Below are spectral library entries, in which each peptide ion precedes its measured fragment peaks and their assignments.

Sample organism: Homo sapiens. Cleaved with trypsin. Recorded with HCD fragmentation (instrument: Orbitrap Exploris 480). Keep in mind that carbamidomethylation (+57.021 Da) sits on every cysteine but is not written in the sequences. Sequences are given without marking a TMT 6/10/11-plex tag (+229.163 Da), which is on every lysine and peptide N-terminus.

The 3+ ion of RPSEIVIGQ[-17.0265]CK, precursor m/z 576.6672
[110.071,36%]  [120.081,34%]  [133.043,5%] [immonium C(cam)]  [136.076,8%]  [143.118,5%]  [159.092,31%]
[159.111,6%]  [173.149,5%]  [175.119,6%]  [176.160,5%]  [186.152,5%]  [230.170,80%] [intact tag]
[244.075,4%]  [248.179,15%]  [273.215,5%]  [290.084,4%]  [316.219,8%]  [324.174,5%] [y3^2]
[328.256,5%]  [333.189,6%]  [336.205,15%]  [343.679,5%]  [344.212,74%]  [348.786,3%]
[350.203,47%] [b4^2]  [352.685,9%] [y4^2]  [371.104,3%]  [376.276,47%] [y1]  [384.245,5%]  [386.264,8%] [b1]
[392.748,17%]  [393.242,10%]  [402.252,4%]  [406.251,12%]  [406.744,27%] [b5^2]  [409.225,4%] [y5^2]
[430.250,9%]  [432.231,4%]  [442.282,25%]  [448.241,11%]  [456.278,32%] [b6^2]  [463.286,55%]
[470.246,5%]  [475.344,4%]  [487.309,8%]  [491.282,60%]  [498.820,4%]  [505.318,9%]
[512.823,6%] [b7^2]  [541.325,5%] [b8^2]  [549.321,5%]  [557.282,8%]  [559.348,7%]  [609.311,10%]
[618.403,10%]  [647.339,31%] [y3]  [671.323,11%]  [682.375,13%] [b4-NH3]  [686.358,8%]  [699.396,21%] [b4]
[703.366,5%]  [704.358,100%] [y4]  [724.332,38%]  [784.491,9%] [a5]  [785.933,6%]  [786.434,7%]
[786.937,8%]  [787.437,9%]  [787.958,4%]  [788.420,4%]  [795.456,13%] [b5-NH3]  [812.479,25%] [b5]
[817.441,20%] [y5]  [818.433,10%]  [828.537,7%]  [882.423,4%]  [883.558,20%] [a6]  [894.511,4%] [b6-NH3]
[895.551,4%]  [910.406,6%]  [911.557,22%] [b6]  [916.516,4%] [y6]  [996.643,8%]  [997.662,6%]
Confidence: strong

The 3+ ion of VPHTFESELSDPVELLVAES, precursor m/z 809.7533
[110.071,4%] [immonium H]  [116.071,4%]  [120.081,9%] [immonium F]  [167.081,2%]  [169.133,13%] [PV-CO internal]  [171.113,4%] [VA internal]
[173.092,3%] [AE-CO internal]  [185.093,3%]  [185.165,2%] [LV-CO internal]  [197.128,12%] [PV internal]  [199.072,4%]  [201.087,8%] [AE internal]
[213.161,3%] [LV internal]  [215.139,2%] [EL-CO internal]  [217.082,11%] [y2-H2O]  [227.176,2%] [LL internal]  [229.118,3%] [VE internal]  [230.170,11%] [intact tag]
[243.135,3%] [EL internal]  [248.180,2%]  [282.179,3%] [b3^2]  [284.125,7%]  [288.121,3%] [y3-H2O]  [298.176,2%]
[312.156,2%] [DPV internal]  [321.694,3%]  [323.698,2%] [b4-H2O^2]  [326.171,21%] [PVE internal]  [329.238,8%] [b1]  [332.703,5%] [b4^2]
[369.213,2%]  [376.275,9%]  [397.215,2%]  [439.255,5%] [PVEL internal]  [441.200,3%] [DPVE internal]  [463.309,4%]
[470.758,7%] [b6^2]  [473.327,6%]  [485.578,2%]  [505.255,2%]  [505.324,3%]  [505.771,2%]
[514.278,7%] [b7^2]  [523.596,7%]  [555.278,2%]  [563.356,6%] [b3]  [564.801,5%]  [565.291,2%]
[569.789,9%] [b8-H2O^2]  [578.294,3%]  [578.795,30%] [b8^2]  [592.352,6%]  [621.344,2%]  [626.335,3%] [b9-H2O^2]
[635.337,18%] [b9^2]  [641.319,1%]  [642.383,6%]  [664.397,3%] [b4]  [669.850,7%] [b10-H2O^2]  [670.349,7%] [b10-H2O^2 M+1]
[671.325,2%]  [678.853,6%] [b10^2]  [691.412,2%]  [696.361,2%]  [718.350,4%]  [727.362,25%] [b11-H2O^2]
[735.873,3%]  [736.367,100%] [b11^2]  [739.378,1%]  [739.872,2%]  [755.459,3%]  [771.380,2%]
[775.889,5%] [b12-H2O^2]  [779.899,1%]  [784.892,13%] [b12^2]  [788.907,2%]  [793.433,2%]  [811.464,4%] [b5]
[811.912,2%]  [812.450,2%]  [820.429,3%]  [820.920,4%]  [825.432,2%] [b13-H2O^2]  [834.429,11%] [b13^2]
[838.465,3%]  [870.439,2%]  [884.966,2%]  [890.445,2%]  [898.946,10%] [b14^2]  [923.552,5%]
[940.511,5%] [b6]  [941.480,2%]  [1027.554,2%] [b7]  [1143.484,4%]  [1156.580,5%] [b8]  [1269.670,4%] [b9]
[1356.714,2%] [b10]  [1357.693,3%]  [1453.738,2%]  [1471.725,18%] [b11]
Confidence: very strong